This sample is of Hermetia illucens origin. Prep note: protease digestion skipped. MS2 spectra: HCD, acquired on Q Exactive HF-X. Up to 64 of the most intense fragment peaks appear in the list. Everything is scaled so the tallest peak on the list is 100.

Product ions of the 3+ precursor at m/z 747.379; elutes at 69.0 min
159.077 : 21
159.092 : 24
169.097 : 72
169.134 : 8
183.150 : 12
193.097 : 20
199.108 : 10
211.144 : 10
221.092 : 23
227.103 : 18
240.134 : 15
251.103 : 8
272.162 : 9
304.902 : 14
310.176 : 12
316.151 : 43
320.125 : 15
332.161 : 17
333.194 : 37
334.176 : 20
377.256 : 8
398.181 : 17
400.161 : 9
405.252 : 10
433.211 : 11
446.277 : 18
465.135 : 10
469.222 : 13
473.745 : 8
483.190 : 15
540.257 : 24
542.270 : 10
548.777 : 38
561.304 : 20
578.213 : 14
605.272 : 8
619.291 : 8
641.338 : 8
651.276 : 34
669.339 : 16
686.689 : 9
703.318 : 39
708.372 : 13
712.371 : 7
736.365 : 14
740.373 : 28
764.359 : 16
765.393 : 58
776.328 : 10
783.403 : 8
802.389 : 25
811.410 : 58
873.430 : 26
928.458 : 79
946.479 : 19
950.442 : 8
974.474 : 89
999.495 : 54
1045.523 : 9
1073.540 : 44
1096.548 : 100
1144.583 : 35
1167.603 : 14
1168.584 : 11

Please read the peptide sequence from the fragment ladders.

The precursor sits at m/z 747.379 with charge 3+, so the neutral mass is 2239.115 Da.

The y ladder begins at 19.018 (water plus a proton) and is read from the C-terminus:
y2 333.194: +314.176 = possibly K + W (order not shown)
y3 446.277: +113.083 = L/I
y4 561.304: +115.027 = D
y5 708.372: +147.068 = F
y6 765.393: +57.021 = G
y7 928.458: +163.065 = Y
y8 999.495: +71.037 = A
y9 1096.548: +97.053 = P
From the final y ion to the whole peptide (MH+): 1143.57 = a gap of unknown composition

From a start of one proton (1.007), the b ions read from the N-terminal end:
b2 159.077: +158.070 = possibly A + S, or G + T (order not shown)
b3 272.162: +113.085 = L/I
b ion 669.339: +397.177 = a gap of unknown composition
b ion 740.373: +71.034 = A
b ion 811.410: +71.037 = A
b ion 974.474: +163.064 = Y
b ion 1073.540: +99.066 = V
b ion 1144.583: +71.043 = A

What the steps support is {158.070}L{397.177}AAYVAPAYGFDL{314.176}; they leave the rest open. Any L could be I.

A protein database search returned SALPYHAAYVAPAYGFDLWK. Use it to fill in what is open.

SA accounts for the 158.070 gap (calc. 158.069).
PYH accounts for the 397.177 gap (calc. 397.175).
WK accounts for the 314.176 gap (calc. 314.174).
Total: 2239.110 Da calculated, 2239.115 Da from the precursor.

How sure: firm, 99%
Interpreted peaks: 159.077 (b2); 159.092 (immonium W); 169.097 (int AP); 183.150 (int LP-28); 193.097 (int YG-28); 211.144 (int LP); 221.092 (int YG); 240.134 (int APA); 272.162 (b3); 320.125 (int GFD); 332.161 (int PAY); 333.194 (y2); 334.176 (int AYV); 398.181 (int PYH); 433.211 (int GFDL); 446.277 (y3); 469.222 (int PYHA); 483.190 (int YGFD); 540.257 (int PYHAA); 548.777 (y9(2+)); 561.304 (y4); 641.338 (a6); 651.276 (int PAYGFD); 669.339 (b6); 703.318 (int PYHAAY); 708.372 (y5); 740.373 (b7); 765.393 (y6); 811.410 (b8); 928.458 (y7); 946.479 (a9); 974.474 (b9); 999.495 (y8); 1073.540 (b10); 1096.548 (y9); 1144.583 (b11)